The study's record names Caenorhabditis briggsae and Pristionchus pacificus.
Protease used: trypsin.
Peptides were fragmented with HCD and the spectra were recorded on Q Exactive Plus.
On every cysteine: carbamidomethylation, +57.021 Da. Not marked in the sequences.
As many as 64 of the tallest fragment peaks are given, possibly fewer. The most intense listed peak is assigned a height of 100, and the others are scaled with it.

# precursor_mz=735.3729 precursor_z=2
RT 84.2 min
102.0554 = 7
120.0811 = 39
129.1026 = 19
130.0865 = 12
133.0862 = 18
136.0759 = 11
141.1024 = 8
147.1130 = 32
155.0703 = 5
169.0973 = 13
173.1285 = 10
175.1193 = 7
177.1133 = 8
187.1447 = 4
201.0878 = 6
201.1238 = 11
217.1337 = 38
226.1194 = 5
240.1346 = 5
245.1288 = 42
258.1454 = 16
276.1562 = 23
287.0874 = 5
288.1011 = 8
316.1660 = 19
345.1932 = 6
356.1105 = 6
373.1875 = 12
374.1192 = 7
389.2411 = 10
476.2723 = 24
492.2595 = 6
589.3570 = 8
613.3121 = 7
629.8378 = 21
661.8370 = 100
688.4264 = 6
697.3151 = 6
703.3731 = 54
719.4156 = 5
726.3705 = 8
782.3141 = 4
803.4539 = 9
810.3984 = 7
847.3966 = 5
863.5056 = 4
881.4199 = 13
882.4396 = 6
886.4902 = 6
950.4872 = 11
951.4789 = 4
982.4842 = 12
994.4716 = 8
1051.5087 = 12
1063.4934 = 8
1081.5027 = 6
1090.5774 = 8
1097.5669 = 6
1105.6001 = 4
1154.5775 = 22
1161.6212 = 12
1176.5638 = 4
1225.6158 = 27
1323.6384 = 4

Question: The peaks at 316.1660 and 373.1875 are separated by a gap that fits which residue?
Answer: They sit 57.0215 apart, and that matches glycine (G) (residue mass 57.0215).

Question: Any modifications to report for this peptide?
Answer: Modified: yes (oxidation on M6).

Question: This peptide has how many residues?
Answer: Peptide length = 13 residues.

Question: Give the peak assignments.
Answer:
m/z 147.1130: y1
m/z 276.1562: y2
m/z 389.2411: y3
m/z 476.2723: y4
m/z 589.3570: y5
m/z 688.4264: y6
m/z 803.4539: y7
m/z 950.4872: y8
m/z 1154.5775: y10
m/z 1225.6158: y11
m/z 613.3121: y11++
m/z 661.8370: y12++
m/z 245.1288: b2
m/z 316.1660: b3
m/z 373.1875: b4
m/z 782.3141: b7
m/z 994.4716: b9
m/z 1081.5027: b10
m/z 1323.6384: b12
m/z 129.1026: y1-H2O
m/z 130.0865: y1-NH3
m/z 258.1454: y2-H2O
m/z 886.4902: y8-CH4SO
m/z 1090.5774: y10-CH4SO
m/z 1161.6212: y11-CH4SO
m/z 629.8378: y12-CH4SO++
m/z 1063.4934: b10-H2O
m/z 217.1337: a2
m/z 345.1932: a4
m/z 703.3731: parent-CH4SO++
m/z 726.3705: parent-H2O++
m/z 141.1024: internal PA-CO
m/z 169.0973: internal PA
m/z 173.1285: internal IS-CO
m/z 201.1238: internal IS
m/z 226.1194: internal PAG
m/z 102.0554: immonium E
m/z 120.0811: immonium F

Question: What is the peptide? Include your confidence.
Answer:
#1 FPAGFM(ox)DVISIEK	very strong, 99%

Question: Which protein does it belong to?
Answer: Small ribosomal subunit protein eS4 (WBGene00272273, A0A2A6B4I6, Pristionchus pacificus), residues 82 to 94.